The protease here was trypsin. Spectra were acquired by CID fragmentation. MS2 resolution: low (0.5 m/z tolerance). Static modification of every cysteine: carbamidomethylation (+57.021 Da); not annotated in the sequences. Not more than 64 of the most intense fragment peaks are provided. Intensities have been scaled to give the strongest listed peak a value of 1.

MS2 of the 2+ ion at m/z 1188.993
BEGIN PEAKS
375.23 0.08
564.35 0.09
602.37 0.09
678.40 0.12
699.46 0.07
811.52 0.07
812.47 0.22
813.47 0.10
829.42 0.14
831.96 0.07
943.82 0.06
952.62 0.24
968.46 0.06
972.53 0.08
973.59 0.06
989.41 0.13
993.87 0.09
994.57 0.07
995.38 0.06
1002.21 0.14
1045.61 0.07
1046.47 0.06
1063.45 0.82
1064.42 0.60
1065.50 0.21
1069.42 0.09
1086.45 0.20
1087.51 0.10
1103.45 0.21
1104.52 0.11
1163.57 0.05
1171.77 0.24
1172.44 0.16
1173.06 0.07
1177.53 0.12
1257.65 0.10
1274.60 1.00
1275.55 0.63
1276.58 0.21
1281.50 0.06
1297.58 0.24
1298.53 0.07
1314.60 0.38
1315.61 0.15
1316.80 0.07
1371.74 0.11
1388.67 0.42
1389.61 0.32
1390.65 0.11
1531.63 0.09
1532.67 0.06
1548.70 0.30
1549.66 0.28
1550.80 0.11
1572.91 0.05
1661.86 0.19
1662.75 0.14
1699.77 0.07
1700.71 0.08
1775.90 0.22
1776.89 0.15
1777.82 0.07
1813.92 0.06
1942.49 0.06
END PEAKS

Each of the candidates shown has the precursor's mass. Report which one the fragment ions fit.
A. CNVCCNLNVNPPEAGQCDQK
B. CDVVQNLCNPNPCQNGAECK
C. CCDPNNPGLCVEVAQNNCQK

B
How many b and y ions does each candidate match? 3 for A, 19 for B and 1 for C.

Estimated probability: 0.99
Labelled peaks: y(11) 1274.60 | y(9) 1063.45 | y(11) 13C 1275.55 | y(9) 13C 1064.42 | y(12) 1388.67 | b(11) 1314.60 | y(12) 13C 1389.61 | y(13) 1548.70 | y(13) 13C 1549.66 | y(16) 2+ 952.62 | b(11)-NH3 1297.58 | y(15) 1775.90 | b(7)-NH3 812.47 | b(9) 1103.45 | b(9)-NH3 1086.45 | y(14) 1661.86 | y(15) 13C 1776.89 | b(11) 13C 1315.61 | y(14) 13C 1662.75 | b(7) 829.42 | y(17) 2+ 1002.21 | b(8) 989.41 | y(10) 1177.53 | y(6) 678.40 | b(9) 13C 1104.52 | b(7)-NH3 13C 813.47 | b(9)-NH3 13C 1087.51 | y(11)-NH3 1257.65 | y(5) 564.35 | y(13)-NH3 1531.63 | b(5) 602.37 | b(3) 375.23 | b(8)-NH3 972.53 | b(14) 13C 1700.71 | y(9)-H2O 1045.61 | b(7)-H2O 811.52 | b(14) 1699.77 | b(11)-NH3 13C 1298.53 | b(6)-NH3 699.46 | b(15) 1813.92 | b(8)-NH3 13C 973.59 | y(13)-NH3 13C 1532.67